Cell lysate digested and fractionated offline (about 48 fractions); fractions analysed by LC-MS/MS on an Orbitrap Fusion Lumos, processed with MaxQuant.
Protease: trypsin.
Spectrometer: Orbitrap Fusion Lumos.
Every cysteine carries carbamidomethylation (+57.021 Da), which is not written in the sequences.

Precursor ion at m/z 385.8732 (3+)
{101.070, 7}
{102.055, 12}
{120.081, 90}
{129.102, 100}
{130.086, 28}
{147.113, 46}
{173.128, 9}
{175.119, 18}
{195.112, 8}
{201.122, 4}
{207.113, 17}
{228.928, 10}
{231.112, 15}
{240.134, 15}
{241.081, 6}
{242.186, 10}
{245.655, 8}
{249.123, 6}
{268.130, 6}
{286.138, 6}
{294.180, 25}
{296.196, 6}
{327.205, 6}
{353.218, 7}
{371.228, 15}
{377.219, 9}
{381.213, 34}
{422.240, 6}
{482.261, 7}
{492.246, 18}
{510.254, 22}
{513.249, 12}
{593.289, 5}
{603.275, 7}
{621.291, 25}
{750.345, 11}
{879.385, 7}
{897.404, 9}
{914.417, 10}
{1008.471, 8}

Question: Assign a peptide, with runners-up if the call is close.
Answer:
1) LKEFQESFK 99%

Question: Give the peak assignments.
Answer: 101.070: imm. Q; 102.055: imm. E; 120.081: imm. F; 129.102: y1-H2O; 130.086: y1-NH3; 147.113: y1; 242.186: b2; 294.180: y2; 353.218: b3-H2O; 371.228: b3; 381.213: y3; 492.246: y4-H2O; 510.254: y4; 513.249: y8-NH3^2; 621.291: y5-NH3; 897.404: y7-NH3; 914.417: y7

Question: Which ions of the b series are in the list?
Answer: b2 and b3.